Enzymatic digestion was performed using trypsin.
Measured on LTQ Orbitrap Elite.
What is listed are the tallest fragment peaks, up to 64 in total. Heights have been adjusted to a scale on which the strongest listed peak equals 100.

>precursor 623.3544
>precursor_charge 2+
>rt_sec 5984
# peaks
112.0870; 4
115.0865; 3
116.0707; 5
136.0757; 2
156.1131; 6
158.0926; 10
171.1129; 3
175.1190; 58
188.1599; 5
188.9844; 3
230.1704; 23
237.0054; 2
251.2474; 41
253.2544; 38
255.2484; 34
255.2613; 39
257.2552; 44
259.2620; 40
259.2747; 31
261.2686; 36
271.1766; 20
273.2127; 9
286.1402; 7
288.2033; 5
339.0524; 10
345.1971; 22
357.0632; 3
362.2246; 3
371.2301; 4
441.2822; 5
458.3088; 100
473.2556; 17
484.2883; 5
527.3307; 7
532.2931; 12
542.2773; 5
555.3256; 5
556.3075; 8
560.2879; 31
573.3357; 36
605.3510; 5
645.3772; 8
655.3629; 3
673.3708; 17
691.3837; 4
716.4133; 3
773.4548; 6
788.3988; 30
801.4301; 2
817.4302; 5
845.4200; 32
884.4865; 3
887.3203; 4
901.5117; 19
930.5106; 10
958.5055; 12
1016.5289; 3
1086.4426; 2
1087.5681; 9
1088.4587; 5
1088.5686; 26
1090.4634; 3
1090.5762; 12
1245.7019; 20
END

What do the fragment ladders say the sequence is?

Precursor: m/z 623.3544; charge: 2+; neutral mass: 1244.694 Da.

The y ions, taken from the C-terminus, build up from water plus a proton (19.018):
y1 175.1190: +156.1012 = R
y2 288.2033: +113.0843 = L/I
y4 458.3088: +170.1055 = a gap that may be A + V, or G + L/I (this step gives no order)
y5 573.3357: +115.0269 = a gap consistent with D
y7 773.4548: +200.1191 = a gap that may be L/I + S, or T + V (this step gives no order)
y8 901.5117: +128.0569 = Q
Delta (MH+ - last y): 344.19 = D with the terminal +229.16

b series from the N-terminal end, starting value H+ (1.007):
b1 345.1971: +344.1898 = D with the terminal +229.16
b2 473.2556: +128.0585 = Q
b3 560.2879: +87.0323 = S
b4 673.3708: +113.0829 = L/I
b5 788.3988: +115.0280 = a gap consistent with D
b6 845.4200: +57.0212 = G
b7 958.5055: +113.0855 = L/I
MH+ minus water minus the last b ion: 269.19 = a gap that may be L/I + R (this step gives no order)

So far the sequence reads (tmt)-DQSL<gap 115.0280>GLLR, with masses in place of the unread parts. Mass does not tell L from I, so L stands for either.

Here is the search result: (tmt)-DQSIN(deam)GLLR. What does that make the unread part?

- N(deam): calculated 115.027, observed 115.0280
Total: 1244.693 Da calculated, 1244.694 Da from the precursor.

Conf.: confident
Explained peaks: 112.0870: immonium R-NH3; 158.0926: y1-NH3; 171.1129: int. GL; 175.1190: y1; 230.1704: tag ion; 271.1766: y2-NH3; 286.1402: int. IN(deam)G; 288.2033: y2; 345.1971: b1; 441.2822: y4-NH3; 458.3088: y4; 473.2556: b2; 532.2931: a3; 542.2773: b3-H2O; 556.3075: y5-NH3; 560.2879: b3; 573.3357: y5; 645.3772: a4; 655.3629: b4-H2O; 673.3708: b4; 773.4548: y7; 788.3988: b5; 817.4302: a6; 845.4200: b6; 884.4865: y8-NH3; 901.5117: y8; 930.5106: a7; 958.5055: b7; 1245.7019: precursor